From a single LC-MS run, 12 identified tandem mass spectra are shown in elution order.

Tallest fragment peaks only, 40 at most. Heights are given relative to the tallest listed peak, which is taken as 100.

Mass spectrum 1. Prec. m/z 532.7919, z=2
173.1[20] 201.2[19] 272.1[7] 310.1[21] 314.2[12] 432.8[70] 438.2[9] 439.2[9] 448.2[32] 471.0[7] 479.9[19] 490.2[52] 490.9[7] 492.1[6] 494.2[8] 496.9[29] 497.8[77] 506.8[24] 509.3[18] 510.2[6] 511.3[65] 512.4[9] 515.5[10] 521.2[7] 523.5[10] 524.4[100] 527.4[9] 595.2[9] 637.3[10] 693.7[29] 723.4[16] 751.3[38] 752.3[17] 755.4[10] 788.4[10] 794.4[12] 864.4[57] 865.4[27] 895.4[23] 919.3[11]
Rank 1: SILNQAQYK
Est. probability: 0.99
Modified residues: none | Calculated monoisotopic mass: 1063.5662 Da | Explained intensity: 36%
Fragment assignments: 310.1 y2; 438.2 y3; 509.3 y4; 637.3 y5; 751.3 y6; 864.4 y7; 432.8 y7++; 201.2 b2; 314.2 b3; 755.4 b7; 173.1 a2; 510.2 y4 M+1; 752.3 y6 M+1; 865.4 y7 M+1

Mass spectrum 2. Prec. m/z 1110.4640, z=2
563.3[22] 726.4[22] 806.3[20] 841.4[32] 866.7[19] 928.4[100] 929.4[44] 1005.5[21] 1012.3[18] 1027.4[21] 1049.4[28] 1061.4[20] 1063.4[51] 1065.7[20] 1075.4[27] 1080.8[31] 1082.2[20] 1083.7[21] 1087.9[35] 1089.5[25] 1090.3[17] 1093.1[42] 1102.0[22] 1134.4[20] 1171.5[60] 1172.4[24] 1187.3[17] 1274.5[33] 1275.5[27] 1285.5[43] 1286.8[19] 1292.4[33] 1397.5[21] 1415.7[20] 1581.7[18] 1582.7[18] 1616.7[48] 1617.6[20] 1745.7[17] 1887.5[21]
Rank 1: ITEMESDENGSVSDYTEEGK
Est. probability: 0.99
Modified residues: none | Calculated monoisotopic mass: 2218.9060 Da | Explained intensity: 52%
Fragment assignments: 563.3 y5; 726.4 y6; 841.4 y7; 928.4 y8; 1027.4 y9; 1171.5 y11; 1285.5 y12; 1616.7 y15; 1745.7 y16; 806.3 b7; 1049.4 b9; 1292.4 b12; 1397.5 y13-NH3; 1274.5 b12-H2O; 929.4 y8 M+1; 1172.4 y11 M+1; 1617.6 y15 M+1

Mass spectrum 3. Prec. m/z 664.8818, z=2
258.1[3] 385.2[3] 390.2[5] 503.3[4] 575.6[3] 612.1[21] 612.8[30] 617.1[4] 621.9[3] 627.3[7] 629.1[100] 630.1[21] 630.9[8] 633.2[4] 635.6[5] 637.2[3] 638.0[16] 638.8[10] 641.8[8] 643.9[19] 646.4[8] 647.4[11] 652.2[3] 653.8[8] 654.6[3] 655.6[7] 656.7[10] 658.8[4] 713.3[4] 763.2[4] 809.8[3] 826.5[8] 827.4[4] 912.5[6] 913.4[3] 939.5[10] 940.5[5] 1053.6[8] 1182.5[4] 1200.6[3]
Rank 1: IRDTLNIINEK
Est. probability: 0.90
Modified residues: none | Calculated monoisotopic mass: 1327.7460 Da | Explained intensity: 13%
Fragment assignments: 390.2 y3; 503.3 y4; 385.2 b3; 939.5 b8; 1053.6 b9; 1182.5 b10; 258.1 y2-H2O; 656.7 parent-NH3++; 940.5 b8 M+1

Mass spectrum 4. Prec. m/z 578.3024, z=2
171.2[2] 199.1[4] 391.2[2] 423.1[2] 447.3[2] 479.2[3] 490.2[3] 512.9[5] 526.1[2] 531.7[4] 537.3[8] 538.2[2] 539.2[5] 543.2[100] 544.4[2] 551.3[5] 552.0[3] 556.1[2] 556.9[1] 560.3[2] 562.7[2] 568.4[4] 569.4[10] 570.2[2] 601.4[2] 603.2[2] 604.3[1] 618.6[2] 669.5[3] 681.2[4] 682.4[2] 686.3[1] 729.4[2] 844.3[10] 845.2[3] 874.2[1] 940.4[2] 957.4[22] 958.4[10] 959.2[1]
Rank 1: VVLYEEEFK
Est. probability: 0.99
Modified residues: none | Calculated monoisotopic mass: 1154.5859 Da | Explained intensity: 28%
Fragment assignments: 423.1 y3; 681.2 y5; 844.3 y6; 957.4 y7; 479.2 y7++; 199.1 b2; 569.4 parent-H2O++; 682.4 y5 M+1; 845.2 y6 M+1; 958.4 y7 M+1

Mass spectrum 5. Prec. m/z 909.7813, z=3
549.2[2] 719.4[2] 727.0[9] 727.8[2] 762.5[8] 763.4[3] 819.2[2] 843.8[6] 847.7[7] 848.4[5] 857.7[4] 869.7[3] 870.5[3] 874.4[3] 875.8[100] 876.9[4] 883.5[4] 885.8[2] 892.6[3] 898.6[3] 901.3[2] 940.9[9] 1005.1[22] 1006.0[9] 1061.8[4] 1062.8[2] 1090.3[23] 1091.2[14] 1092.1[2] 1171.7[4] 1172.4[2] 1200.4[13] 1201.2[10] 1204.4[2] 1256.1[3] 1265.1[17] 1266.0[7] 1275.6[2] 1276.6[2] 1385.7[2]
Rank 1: AQEGYGIEADGIAGPVTTEHLSEQVR
Est. probability: 0.90
Modified residues: none | Calculated monoisotopic mass: 2726.3148 Da | Explained intensity: 37%
Fragment assignments: 727.0 y13++; 762.5 y14++; 847.7 y16++; 940.9 y18++; 1005.1 y19++; 1061.8 y20++; 1171.7 y22++; 1200.4 y23++; 1265.1 y24++; 549.2 b5; 719.4 b7; 1275.6 b13; 1090.3 y21++ or b22-H2O++

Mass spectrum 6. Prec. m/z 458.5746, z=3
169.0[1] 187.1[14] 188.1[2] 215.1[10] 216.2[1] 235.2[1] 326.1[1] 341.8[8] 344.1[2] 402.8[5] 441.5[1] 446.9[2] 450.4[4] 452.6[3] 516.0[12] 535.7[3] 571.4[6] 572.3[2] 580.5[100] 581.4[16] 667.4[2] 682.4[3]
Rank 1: DVELLHEYSLR
Est. probability: 0.99
Modified residues: none | Calculated monoisotopic mass: 1372.6987 Da | Explained intensity: 80%
Fragment assignments: 667.4 y5; 402.8 y6++; 516.0 y8++; 580.5 y9++; 215.1 b2; 344.1 b3; 450.4 y7-H2O++; 571.4 y9-H2O++; 187.1 a2; 452.6 parent-H2O+++

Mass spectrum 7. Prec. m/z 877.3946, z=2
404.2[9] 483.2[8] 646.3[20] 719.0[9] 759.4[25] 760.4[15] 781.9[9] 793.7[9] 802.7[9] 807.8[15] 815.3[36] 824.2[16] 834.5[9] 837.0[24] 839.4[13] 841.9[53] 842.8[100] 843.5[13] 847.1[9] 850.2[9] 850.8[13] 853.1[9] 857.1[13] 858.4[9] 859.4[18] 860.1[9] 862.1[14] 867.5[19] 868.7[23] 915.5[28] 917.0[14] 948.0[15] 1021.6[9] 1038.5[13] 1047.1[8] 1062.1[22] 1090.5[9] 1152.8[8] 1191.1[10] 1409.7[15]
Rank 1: GFIC[+57.0215]DMDGVIYHGNR
Est. probability: 0.90
Modified residues: carbamidomethylation on C4 | Calculated monoisotopic mass: 1752.7712 Da | Explained intensity: 23%
Fragment assignments: 483.2 y4; 646.3 y5; 759.4 y6; 858.4 y7; 915.5 y8; 719.0 y12++; 839.4 b7; 1090.5 b10-H2O; 868.7 parent-H2O++; 760.4 y6 M+1

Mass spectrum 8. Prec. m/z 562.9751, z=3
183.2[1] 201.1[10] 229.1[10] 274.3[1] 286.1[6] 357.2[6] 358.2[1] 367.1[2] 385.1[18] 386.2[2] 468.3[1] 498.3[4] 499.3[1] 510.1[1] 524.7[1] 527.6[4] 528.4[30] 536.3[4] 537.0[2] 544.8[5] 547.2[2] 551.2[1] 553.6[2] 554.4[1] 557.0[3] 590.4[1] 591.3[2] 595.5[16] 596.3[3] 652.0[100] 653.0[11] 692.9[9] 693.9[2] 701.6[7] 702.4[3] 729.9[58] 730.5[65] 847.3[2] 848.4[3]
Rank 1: DLGVITSYSVIASPHK
Est. probability: 0.90
Modified residues: none | Calculated monoisotopic mass: 1685.8988 Da | Explained intensity: 61%
Fragment assignments: 544.8 y10++; 595.5 y11++; 652.0 y12++; 701.6 y13++; 729.9 y14++; 229.1 b2; 286.1 b3; 385.1 b4; 498.3 b5; 201.1 a2; 357.2 a4; 557.0 parent-H2O+++; 386.2 b4 M+1; 499.3 b5 M+1

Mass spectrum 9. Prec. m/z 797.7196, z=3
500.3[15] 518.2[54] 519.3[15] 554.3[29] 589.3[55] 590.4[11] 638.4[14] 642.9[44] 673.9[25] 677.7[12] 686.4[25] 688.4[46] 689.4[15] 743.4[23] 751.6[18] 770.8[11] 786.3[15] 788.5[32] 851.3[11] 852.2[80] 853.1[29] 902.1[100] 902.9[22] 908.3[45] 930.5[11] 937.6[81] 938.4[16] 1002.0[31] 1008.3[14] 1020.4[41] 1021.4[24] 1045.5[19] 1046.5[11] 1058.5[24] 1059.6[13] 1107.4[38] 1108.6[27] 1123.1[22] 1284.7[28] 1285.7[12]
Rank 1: VYGPDGGQM[+15.9949]VSPAADELVAEIEK
Est. probability: 0.90
Modified residues: oxidation on M9 | Calculated monoisotopic mass: 2390.1312 Da | Explained intensity: 77%
Fragment assignments: 518.2 y4; 589.3 y5; 688.4 y6; 930.5 y8; 1045.5 y9; 1284.7 y12; 642.9 y12++; 686.4 y13++; 1020.4 b10; 1107.4 b11; 554.3 b11++; 638.4 b13++; 673.9 b14++; 852.2 b17++; 937.6 b19++; 1002.0 b20++; 1058.5 b21++; 1123.1 b22++; 500.3 y4-H2O; 902.1 y17++ or b18++; 519.3 y4 M+1; 590.4 y5 M+1; 689.4 y6 M+1; 1021.4 b10 M+1; 1046.5 y9 M+1; 1108.6 b11 M+1; 1285.7 y12 M+1

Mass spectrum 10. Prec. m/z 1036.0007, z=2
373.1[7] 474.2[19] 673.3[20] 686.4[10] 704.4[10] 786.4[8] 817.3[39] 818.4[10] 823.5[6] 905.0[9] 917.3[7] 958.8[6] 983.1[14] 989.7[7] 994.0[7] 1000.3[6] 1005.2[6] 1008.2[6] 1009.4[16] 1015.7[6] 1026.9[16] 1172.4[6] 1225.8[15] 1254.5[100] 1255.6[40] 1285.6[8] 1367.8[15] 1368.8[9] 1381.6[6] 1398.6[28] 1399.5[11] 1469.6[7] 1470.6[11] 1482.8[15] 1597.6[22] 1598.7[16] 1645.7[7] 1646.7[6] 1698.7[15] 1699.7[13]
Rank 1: DFYYDLPEELIAQTPEK
Est. probability: 0.99
Modified residues: none | Calculated monoisotopic mass: 2069.9834 Da | Explained intensity: 80%
Fragment assignments: 373.1 y3; 474.2 y4; 673.3 y6; 786.4 y7; 1254.5 y11; 1367.8 y12; 1482.8 y13; 1645.7 y14; 823.5 y14++; 905.0 y15++; 704.4 b5; 817.3 b6; 1172.4 b9; 1285.6 b10; 1398.6 b11; 1469.6 b12; 1597.6 b13; 1698.7 b14; 1381.6 b11-NH3; 1026.9 parent-H2O++; 818.4 b6 M+1; 1255.6 y11 M+1; 1368.8 y12 M+1; 1399.5 b11 M+1; 1598.7 b13 M+1; 1646.7 y14 M+1; 1699.7 b14 M+1

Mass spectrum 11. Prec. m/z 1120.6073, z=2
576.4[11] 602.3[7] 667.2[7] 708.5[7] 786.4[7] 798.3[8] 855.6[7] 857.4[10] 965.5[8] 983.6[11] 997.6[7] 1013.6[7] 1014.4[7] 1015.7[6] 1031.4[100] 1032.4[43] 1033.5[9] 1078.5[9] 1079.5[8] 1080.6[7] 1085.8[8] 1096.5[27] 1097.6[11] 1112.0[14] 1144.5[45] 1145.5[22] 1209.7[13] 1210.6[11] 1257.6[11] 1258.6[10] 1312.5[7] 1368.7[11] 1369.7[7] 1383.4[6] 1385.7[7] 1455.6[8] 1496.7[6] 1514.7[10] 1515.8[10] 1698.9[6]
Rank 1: VTIVEALEQILPNEDKDVSK
Est. probability: 0.90
Modified residues: none | Calculated monoisotopic mass: 2239.1947 Da | Explained intensity: 77%
Fragment assignments: 576.4 y5; 1031.4 y9; 1144.5 y10; 1257.6 y11; 1385.7 y12; 1514.7 y13; 1698.9 y15; 855.6 b8; 983.6 b9; 1096.5 b10; 1209.7 b11; 1014.4 y9-NH3; 1368.7 y12-NH3; 1496.7 y13-H2O; 708.5 b7-H2O; 965.5 b9-H2O; 1078.5 b10-H2O; 1032.4 y9 M+1; 1097.6 b10 M+1; 1145.5 y10 M+1; 1210.6 b11 M+1; 1258.6 y11 M+1; 1369.7 y12-NH3 M+1; 1515.8 y13 M+1

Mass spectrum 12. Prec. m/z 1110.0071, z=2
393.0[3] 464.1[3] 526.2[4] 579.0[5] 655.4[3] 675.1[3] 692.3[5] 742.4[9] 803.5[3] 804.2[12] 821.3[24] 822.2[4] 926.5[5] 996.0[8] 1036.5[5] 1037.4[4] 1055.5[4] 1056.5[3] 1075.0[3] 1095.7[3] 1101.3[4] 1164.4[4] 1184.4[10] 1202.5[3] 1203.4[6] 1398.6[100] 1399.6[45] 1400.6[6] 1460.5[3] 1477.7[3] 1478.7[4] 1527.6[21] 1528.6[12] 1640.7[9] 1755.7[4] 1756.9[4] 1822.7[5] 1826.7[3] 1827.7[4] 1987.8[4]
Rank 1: NDYADLEPVFEALSEEYSK
Est. probability: 0.99
Modified residues: none | Calculated monoisotopic mass: 2217.9954 Da | Explained intensity: 86%
Fragment assignments: 526.2 y4; 655.4 y5; 742.4 y6; 926.5 y8; 1055.5 y9; 1202.5 y10; 1398.6 y12; 1527.6 y13; 1640.7 y14; 1755.7 y15; 1826.7 y16; 393.0 b3; 464.1 b4; 579.0 b5; 692.3 b6; 821.3 b7; 1164.4 b10; 1477.7 b13; 1822.7 b16; 1184.4 y10-H2O; 675.1 b6-NH3; 804.2 b7-NH3; 1460.5 b13-NH3; 822.2 b7 M+1; 1056.5 y9 M+1; 1399.6 y12 M+1; 1528.6 y13 M+1; 1827.7 y16 M+1

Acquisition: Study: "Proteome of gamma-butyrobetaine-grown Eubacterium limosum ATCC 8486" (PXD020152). This one is from Eubacterium limosum. Conditions of this sample: strain: ATCC 8486; genome: CP019962.1; material: cells; treatment: gamma-butyrobetaine as growth substrate; dose: 50 mM; medium: defined anaerobic low salt medium. Digested with trypsin. Instrument | Orbitrap Fusion. Low-resolution MS/MS; allow 0.5 m/z on fragment masses.